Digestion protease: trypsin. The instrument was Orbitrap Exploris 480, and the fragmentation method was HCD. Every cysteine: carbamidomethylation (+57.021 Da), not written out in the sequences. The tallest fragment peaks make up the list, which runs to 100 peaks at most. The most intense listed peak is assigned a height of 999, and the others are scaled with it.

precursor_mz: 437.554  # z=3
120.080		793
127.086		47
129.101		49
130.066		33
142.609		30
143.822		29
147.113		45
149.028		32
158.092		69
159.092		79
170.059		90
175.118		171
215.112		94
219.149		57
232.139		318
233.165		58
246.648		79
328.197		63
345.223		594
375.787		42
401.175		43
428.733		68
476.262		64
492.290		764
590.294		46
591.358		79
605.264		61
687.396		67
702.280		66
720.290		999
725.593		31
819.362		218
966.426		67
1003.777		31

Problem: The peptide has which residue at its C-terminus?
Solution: Arginine, symbol R.

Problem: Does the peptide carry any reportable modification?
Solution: None.

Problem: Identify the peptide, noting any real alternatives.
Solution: ERDFGDVFLGR - 99%

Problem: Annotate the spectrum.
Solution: {"175.118": "y1", "232.139": "y2", "345.223": "y3", "492.290": "y4", "246.648": "y4++", "591.358": "y5", "401.175": "b3", "605.264": "b5", "720.290": "b6", "819.362": "b7", "966.426": "b8", "158.092": "y1-NH3", "215.112": "y2-NH3", "328.197": "y3-NH3", "702.280": "b6-H2O", "120.080": "Imm-F"}

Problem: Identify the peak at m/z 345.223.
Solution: The signal at m/z 345.223 is annotated y3: the last 3 residues (LGR), charge 1+.

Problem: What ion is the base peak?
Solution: Ion b6 is the peak at m/z 720.290: the first 6 residues (ERDFGD), charge 1+.